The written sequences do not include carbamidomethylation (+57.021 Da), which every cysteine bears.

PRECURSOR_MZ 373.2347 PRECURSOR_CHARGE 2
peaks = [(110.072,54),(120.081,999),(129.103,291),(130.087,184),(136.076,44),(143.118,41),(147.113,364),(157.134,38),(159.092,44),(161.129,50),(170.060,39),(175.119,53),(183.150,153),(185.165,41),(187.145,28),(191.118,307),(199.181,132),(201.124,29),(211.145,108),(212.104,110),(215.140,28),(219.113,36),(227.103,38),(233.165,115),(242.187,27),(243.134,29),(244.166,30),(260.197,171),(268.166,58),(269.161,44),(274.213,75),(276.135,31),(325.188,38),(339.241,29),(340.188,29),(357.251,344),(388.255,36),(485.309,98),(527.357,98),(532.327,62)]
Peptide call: AFGLPLK (0.99)
Chemical formula: C37H60N8O8
Calculated monoisotopic mass: 744.4534 Da
Bonds covered: 5 of 6
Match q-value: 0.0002
From protein: Molybdopterin binding domain-containing protein (NCU08824, Q7S8Z1)
Position in protein: 99-105
Neutral mass: 744.455 Da
Order not shown by the fragments: A1-F2
Fragment matches: 147.113 = y1, 260.197 = y2, 357.251 = y3, 527.357 = y5, 219.113 = b2, 276.135 = b3, 129.103 = y1-H2O, 130.087 = y1-NH3, 242.187 = y2-H2O, 339.241 = y3-H2O, 191.118 = a2, 183.150 = internal LP-CO, 211.145 = internal LP, 268.166 = internal GLP, 120.081 = Imm-F

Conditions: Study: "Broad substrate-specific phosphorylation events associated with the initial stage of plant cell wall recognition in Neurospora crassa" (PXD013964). The biological material was derived from Neurospora crassa. The digest was prepared with trypsin. Acquisition was done on Q Exactive.